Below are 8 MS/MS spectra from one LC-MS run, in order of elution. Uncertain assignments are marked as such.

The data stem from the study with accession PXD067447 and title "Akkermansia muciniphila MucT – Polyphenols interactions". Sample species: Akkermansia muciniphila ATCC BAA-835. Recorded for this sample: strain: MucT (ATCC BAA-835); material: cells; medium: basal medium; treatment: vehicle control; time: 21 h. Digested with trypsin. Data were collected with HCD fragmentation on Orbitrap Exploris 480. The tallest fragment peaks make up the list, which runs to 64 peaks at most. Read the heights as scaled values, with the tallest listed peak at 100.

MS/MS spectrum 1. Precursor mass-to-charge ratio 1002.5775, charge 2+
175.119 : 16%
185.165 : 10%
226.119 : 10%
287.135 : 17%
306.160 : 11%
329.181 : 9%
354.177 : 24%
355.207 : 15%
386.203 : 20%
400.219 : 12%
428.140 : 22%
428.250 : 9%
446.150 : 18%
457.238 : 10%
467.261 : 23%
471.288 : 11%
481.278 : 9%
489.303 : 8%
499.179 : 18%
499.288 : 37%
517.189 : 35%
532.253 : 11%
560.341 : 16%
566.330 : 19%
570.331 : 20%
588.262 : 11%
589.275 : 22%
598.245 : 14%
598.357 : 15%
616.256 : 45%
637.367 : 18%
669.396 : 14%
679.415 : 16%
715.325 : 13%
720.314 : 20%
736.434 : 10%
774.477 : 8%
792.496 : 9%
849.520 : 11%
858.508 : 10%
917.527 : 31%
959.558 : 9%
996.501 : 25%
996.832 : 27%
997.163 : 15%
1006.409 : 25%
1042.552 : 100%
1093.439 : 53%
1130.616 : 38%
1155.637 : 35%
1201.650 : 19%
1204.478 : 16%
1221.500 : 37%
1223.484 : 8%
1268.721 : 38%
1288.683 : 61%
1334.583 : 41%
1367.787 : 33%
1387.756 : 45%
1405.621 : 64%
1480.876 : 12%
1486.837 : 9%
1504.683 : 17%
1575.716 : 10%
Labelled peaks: y1 +R (175.12); y9 (1042.55); y10 +I (1155.64); y11 +I (1268.72); y12 +V (1367.79); y13 +I (1480.88); y16^2+ +PQQ (917.53); b6 (637.37); b7 +V (736.43); b8 +I (849.52); int PQQ (354.18); int PQQI (467.26); int PQQIV (566.33); int PQQIVI (679.42)
Interpretation: VAPQQIVIIPVTPKEESR, probability 0.90
Elemental formula: C90H154N24O27 | Share of listed intensity explained: 27% | Bond coverage: 7 of 17 | Measured neutral mass: 2003.140 Da
Another precursor seems to contribute: LVSGAAVALQSGNDMGPEMR [z=2] - y2 (306.16); b5 (428.25); b6 (499.29); y4 (532.25); y5 (589.28); b7 (598.36); b8 (669.40); y6 (720.31); y9 (1006.41); y10 (1093.44); y11 (1221.50); y12 (1334.58); y13 (1405.62); y14 (1504.68); y15 (1575.72)

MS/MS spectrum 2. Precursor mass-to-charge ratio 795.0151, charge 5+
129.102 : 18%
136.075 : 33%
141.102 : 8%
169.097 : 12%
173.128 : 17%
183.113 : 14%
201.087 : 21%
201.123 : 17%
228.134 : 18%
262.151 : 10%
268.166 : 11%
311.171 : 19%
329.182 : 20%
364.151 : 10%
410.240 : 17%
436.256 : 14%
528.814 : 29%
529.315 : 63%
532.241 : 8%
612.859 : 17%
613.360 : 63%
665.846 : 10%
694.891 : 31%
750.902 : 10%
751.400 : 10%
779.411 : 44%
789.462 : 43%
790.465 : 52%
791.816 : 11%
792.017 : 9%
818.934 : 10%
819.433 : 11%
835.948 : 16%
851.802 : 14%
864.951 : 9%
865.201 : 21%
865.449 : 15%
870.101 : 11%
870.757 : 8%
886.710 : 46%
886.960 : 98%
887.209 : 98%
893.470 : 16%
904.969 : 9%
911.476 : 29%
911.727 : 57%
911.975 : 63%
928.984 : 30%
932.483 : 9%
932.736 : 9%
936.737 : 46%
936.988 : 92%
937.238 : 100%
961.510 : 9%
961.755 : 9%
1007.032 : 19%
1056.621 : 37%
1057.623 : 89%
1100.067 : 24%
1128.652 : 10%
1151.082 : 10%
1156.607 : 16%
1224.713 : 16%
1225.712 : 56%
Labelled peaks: y2 +SR (262.15); y11^2+ (665.85); y13^2+ +GL (750.90); y14^2+ +G (779.41); y15^2+ +L (835.95); y16^2+ +D (893.47); y17^2+ +A (928.98); y19^2+ +GV (1007.03); y21^2+ +GE (1100.07); y22^2+ +L (1156.61); y24^3+ +IK (851.80); b3 +GAV (228.13); b4 +T (329.18); b18^2+ (886.96); b24^2+ (1151.08); b4-H2O (311.17); b5-H2O (410.24); y13^2+ 13C (751.40)
Interpretation: GAVTVSTNMAGRGTDIKLGEGVADLGGLFVLGTERHESR, probability 0.90
Elemental formula: C168H280N52O57S | Share of listed intensity explained: 23% | Bond coverage: 13 of 38 | Measured neutral mass: 3970.039 Da
Another precursor seems to contribute: EAYPAPGIPVIFSAR [z=2] - b2 (201.09); b3 (364.15); b5 (532.24); y7 (789.46); y10 (1056.62); y12 (1224.71)

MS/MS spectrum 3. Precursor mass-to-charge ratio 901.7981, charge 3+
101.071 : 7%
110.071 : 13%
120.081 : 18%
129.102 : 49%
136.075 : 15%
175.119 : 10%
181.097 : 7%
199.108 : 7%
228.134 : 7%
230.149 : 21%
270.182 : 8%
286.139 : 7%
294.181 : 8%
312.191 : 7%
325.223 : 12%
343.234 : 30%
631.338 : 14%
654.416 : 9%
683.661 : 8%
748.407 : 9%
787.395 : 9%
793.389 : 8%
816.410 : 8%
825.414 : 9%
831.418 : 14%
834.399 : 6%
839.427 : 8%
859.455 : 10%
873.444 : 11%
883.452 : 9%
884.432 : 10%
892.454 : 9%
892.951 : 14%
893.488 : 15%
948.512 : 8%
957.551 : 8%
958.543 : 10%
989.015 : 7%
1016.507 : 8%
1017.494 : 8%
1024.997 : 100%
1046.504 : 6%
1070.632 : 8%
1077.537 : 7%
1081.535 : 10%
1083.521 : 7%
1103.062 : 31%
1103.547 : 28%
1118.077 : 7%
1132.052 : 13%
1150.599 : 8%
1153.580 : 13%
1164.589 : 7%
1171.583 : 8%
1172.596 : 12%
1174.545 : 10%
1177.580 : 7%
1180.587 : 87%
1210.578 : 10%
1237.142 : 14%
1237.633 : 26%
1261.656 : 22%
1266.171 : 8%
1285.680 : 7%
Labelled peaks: y1 +R (175.12); y12 (1285.68); y19^2+ (989.02); y21^2+ +PM (1103.06); y22^2+ +T (1153.58); b2 +IN (228.13); imm Y (136.08)
Interpretation: INGLTPMGAATLYDGDEIALGDARLR, probability 0.60
Measured neutral mass: 2702.372 Da

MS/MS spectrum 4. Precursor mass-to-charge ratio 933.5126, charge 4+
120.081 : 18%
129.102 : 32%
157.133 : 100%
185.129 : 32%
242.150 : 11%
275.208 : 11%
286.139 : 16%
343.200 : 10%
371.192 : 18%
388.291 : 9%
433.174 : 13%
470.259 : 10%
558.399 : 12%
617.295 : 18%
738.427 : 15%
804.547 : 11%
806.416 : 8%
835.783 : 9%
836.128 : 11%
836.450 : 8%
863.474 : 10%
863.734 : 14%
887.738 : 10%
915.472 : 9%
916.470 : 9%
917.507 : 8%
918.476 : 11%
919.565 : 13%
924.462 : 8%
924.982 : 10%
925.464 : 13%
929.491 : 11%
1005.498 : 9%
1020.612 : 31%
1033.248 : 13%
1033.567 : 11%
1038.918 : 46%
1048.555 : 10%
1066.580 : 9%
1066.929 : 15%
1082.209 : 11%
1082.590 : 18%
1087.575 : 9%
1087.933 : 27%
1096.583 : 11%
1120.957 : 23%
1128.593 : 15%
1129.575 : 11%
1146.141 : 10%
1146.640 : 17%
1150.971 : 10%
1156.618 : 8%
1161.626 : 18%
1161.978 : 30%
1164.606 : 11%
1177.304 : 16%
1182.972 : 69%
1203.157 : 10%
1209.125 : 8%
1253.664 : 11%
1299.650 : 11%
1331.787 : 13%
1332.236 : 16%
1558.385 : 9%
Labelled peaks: y2 +KK (275.21); y3 +L (388.29); y5 +AV (558.40); y7 +FV (804.55); y8 +D (919.57); y9 +T (1020.61); y14^2+ (738.43); y22^2+ (1146.14); y23^2+ +N (1203.16); y30^3+ (1038.92); y31^3+ +M[Oxidation] (1087.93); y32^3+ +V (1120.96); y34^3+ +GE (1182.97); b2 +AI (185.13); b3 +G (242.15); b4 +E (371.19); b5 +V (470.26); b6 +M[Oxidation] (617.30); b22^2+ (1128.59); y1-H2O (129.10); b9-NH3 (924.46); a2 (157.13); a4 (343.20); p-CH4SO^4+ (917.51); int GEV (286.14); int GEVM[Oxidation] (433.17); imm F (120.08); y22^2+ 13C (1146.64)
Interpretation: AIGEVM[Oxidation]PNLKGSLNGASFRVPTPTGSLTDFVAVLKK, probability 0.90
Elemental formula: C167H276N44O50S | Share of listed intensity explained: 59% | Bond coverage: 14 of 35 | Measured neutral mass: 3730.021 Da

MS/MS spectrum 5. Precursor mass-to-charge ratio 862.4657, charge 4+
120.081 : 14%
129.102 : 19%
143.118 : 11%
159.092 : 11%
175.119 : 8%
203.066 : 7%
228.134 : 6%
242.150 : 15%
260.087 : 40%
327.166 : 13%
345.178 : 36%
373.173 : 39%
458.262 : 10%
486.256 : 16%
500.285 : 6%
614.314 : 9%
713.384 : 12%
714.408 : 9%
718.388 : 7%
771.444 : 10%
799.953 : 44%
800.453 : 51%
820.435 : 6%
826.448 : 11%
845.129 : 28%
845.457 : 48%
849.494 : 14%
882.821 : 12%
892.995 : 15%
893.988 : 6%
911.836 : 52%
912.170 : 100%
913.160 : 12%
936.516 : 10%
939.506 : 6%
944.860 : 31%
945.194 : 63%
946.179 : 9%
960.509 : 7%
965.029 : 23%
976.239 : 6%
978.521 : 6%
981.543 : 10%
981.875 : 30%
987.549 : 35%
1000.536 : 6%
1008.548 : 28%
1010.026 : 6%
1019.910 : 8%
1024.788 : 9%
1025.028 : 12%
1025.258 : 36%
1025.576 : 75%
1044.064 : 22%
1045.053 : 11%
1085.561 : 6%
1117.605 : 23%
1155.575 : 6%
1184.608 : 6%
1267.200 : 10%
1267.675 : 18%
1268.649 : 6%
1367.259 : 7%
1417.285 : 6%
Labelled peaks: y1 +R (175.12); y14^2+ (714.41); y15^2+ +N (771.44); y16^2+ +G (799.95); y17^2+ +V (849.49); y18^2+ +S (893.00); y19^2+ +S (936.52); y20^2+ +G (965.03); y21^2+ +S (1008.55); y22^2+ +A (1044.06); y23^2+ +F (1117.61); y27^2+ (1267.20); y27^3+ (845.13); y28^3+ +I (882.82); y29^2+ +S (1367.26); y29^3+ (911.84); y30^3+ +V (944.86); y31^3+ +Q (987.55); b2 +SD (203.07); b3 +G (260.09); b4 +I (373.17); b5 +I (486.26); b6 +Q (614.31); b7 +V (713.38); b22^2+ (1010.03); a4 (345.18); a5 (458.26); int QV (228.13); int IQ (242.15); imm F (120.08); y16^2+ 13C (800.45); y27^3+ 13C (845.46); y29^3+ 13C (912.17); y30^3+ 13C (945.19)
Interpretation: SDGIIQVSIGGGKFASGSSVGNSALGAIVLAEATRR via the M+1 peak, probability 0.90
Elemental formula: C147H249N45O50 | Share of listed intensity explained: 69% | Bond coverage: 19 of 35 | Measured neutral mass: 3445.834 Da (M+1 peak)

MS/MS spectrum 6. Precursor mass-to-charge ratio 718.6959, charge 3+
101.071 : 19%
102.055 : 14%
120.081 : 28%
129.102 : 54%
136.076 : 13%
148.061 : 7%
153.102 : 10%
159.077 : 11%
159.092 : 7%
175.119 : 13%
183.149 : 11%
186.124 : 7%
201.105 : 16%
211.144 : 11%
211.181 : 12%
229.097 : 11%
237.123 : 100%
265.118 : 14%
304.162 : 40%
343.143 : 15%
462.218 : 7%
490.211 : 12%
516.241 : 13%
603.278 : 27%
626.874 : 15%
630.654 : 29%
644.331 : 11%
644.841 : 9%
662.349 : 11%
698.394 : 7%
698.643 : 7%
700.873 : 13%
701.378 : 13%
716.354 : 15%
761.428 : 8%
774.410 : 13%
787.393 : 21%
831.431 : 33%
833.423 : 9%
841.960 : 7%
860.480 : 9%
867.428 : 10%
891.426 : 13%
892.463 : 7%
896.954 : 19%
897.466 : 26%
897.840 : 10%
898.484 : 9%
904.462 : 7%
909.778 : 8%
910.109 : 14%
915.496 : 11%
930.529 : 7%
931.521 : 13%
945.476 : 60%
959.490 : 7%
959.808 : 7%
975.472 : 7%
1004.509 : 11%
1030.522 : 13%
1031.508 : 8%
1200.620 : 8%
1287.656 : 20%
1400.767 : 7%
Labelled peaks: y1 +R (175.12); y2 +E (304.16); y4 +PD (516.24); y5 +S (603.28); y6 +L (716.35); y7 +A (787.39); y8 +K (915.50); y9 +D (1030.52); y11 +GI (1200.62); y12 +S (1287.66); y12^2+ (644.33); y13^2+ +L (700.87); y14^2+ +F (774.41); y15^2+ +N (831.43); y16^2+ +M (896.95); y17^2+ +P (945.48); y17^3+ (630.65); b2 +TY (265.12); a2 (237.12); int PMN (343.14); int PMNF (490.21); imm E (102.06); imm F (120.08); imm Y (136.08); y13^2+ 13C (701.38)
Interpretation: TYPMNFLSGIDKALSPDER, probability 0.90
Elemental formula: C95H148N24O31S | Share of listed intensity explained: 57% | Bond coverage: 15 of 18 | Measured neutral mass: 2153.066 Da

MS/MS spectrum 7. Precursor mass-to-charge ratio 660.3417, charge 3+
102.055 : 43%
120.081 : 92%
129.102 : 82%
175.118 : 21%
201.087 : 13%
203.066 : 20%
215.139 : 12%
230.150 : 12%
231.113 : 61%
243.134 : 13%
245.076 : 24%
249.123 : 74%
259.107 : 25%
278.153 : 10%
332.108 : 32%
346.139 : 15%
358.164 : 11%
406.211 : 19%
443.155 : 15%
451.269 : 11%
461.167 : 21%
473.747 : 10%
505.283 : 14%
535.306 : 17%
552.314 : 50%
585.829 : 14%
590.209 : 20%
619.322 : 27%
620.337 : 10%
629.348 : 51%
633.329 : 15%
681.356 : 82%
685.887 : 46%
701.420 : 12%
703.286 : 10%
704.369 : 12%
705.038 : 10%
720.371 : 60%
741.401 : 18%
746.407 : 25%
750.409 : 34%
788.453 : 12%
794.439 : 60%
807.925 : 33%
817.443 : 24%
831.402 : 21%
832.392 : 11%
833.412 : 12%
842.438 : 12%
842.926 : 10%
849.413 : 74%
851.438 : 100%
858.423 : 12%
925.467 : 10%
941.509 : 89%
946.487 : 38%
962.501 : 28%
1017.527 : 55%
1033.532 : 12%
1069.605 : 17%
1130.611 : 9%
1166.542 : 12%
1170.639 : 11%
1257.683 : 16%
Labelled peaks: y2 +MK (278.15); y3 +Q (406.21); y4 +V (505.28); y5 +N (619.32); y6 +T (720.37); y7 +E (849.41); y8 +L (962.50); y9 +A (1033.53); b5 (633.33); b6 +I (746.41); b7 +A (817.44); b8 +E (946.49); b8^2+ (473.75); b9 +A (1017.53); b10 +L (1130.61); b15^2+ (851.44); y1-H2O (129.10); y7-H2O (831.40); y7-NH3 (832.39); b15-H2O^2+ (842.44); b15-NH3^2+ (842.93); imm E (102.06); imm F (120.08)
Interpretation: FKLDEIAEALETNVQMK, probability 0.99
Elemental formula: C87H143N21O29S | Share of listed intensity explained: 43% | Bond coverage: 11 of 16 | Measured neutral mass: 1978.003 Da
Another precursor seems to contribute: EFSDELSTKFLETYLR [z=3] - y1 (175.12); y3 (451.27); y4 (552.31); y5 (681.36); y6 (794.44); y7 (941.51); y8 (1069.61); y10 (1257.68)

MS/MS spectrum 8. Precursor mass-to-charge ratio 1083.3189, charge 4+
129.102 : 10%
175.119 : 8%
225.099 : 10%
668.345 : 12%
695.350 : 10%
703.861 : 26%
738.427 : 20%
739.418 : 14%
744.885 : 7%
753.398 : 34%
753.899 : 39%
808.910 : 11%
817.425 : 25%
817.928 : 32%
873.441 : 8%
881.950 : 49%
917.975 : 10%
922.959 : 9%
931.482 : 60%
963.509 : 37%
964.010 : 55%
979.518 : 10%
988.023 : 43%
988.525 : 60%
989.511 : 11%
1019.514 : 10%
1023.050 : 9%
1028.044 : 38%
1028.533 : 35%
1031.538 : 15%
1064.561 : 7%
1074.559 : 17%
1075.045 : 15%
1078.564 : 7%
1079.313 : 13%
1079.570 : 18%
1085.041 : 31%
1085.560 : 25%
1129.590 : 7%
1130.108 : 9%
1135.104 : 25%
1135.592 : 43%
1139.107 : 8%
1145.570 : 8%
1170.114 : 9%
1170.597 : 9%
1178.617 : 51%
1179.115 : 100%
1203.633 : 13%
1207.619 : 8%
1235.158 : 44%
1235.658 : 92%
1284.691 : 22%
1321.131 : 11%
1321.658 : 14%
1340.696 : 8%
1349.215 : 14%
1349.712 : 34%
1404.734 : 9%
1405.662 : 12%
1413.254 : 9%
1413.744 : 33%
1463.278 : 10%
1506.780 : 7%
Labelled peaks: y1 +R (175.12); y6 (738.43); y9 +YED (1145.57); y14^2+ (808.91); y17^2+ +PVL (963.51); y18^2+ +E (1028.04); y20^2+ +TI (1135.10); y21^2+ +S (1178.62); y22^2+ +L (1235.16); y23^2+ +V (1284.69); y24^2+ +E (1349.22); y25^2+ +Q (1413.25); y29^3+ (1079.57); b10 (1207.62); b11^2+ +Q (668.35); b12^2+ +A (703.86); b13^2+ +V (753.40); b14^2+ +Q (817.43); b15^2+ +E (881.95); b16^2+ +V (931.48); b17^2+ +L (988.02); b18^2+ +S (1031.54); y18-NH3^2+ (1019.51); y21-NH3^2+ (1170.11); y24-NH3^2+ (1340.70); y25-NH3^2+ (1404.73); b12-NH3^2+ (695.35); b13-NH3^2+ (744.89); b15-NH3^2+ (873.44); b16-NH3^2+ (922.96); b17-NH3^2+ (979.52); b20-H2O^2+ (1129.59); b20-NH3^2+ (1130.11); int HS (225.10); b13^2+ 13C (753.90); b14^2+ 13C (817.93); y17^2+ 13C (964.01); b17^2+ 13C (988.53); y21^2+ 13C (1179.12); y22^2+ 13C (1235.66); y24^2+ 13C (1349.71)
Interpretation: AKHSHEKEFIQAVQEVLSTIEPVLAANSKYEDHAILER, probability 0.90
Elemental formula: C192H305N53O61 | Share of listed intensity explained: 75% | Bond coverage: 16 of 37 | Measured neutral mass: 4329.246 Da